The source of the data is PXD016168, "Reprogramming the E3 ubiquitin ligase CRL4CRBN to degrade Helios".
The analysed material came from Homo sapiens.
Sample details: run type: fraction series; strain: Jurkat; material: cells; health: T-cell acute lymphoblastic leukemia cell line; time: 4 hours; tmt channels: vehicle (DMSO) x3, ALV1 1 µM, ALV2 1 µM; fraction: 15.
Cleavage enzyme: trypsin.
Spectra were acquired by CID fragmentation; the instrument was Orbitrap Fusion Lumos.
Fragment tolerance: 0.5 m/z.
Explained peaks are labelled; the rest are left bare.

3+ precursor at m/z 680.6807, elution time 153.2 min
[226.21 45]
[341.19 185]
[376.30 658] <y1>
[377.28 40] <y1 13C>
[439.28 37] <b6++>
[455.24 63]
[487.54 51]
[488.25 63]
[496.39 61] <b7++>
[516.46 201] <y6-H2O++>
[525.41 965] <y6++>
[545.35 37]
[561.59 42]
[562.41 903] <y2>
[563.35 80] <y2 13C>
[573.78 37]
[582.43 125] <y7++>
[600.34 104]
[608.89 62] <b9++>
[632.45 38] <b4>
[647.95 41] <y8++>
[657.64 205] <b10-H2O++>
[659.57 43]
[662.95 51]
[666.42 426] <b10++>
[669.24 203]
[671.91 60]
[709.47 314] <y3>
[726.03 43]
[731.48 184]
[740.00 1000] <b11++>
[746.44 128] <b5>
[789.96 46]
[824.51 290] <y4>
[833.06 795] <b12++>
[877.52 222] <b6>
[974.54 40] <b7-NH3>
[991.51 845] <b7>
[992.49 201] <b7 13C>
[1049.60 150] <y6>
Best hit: (tmt)-IDSSNMNPQDFWK(tmt) (confident)
Theoretical neutral mass: 2039.0188 Da
Bonds covered: 8 of 12
Neutral mass: 2039.020 Da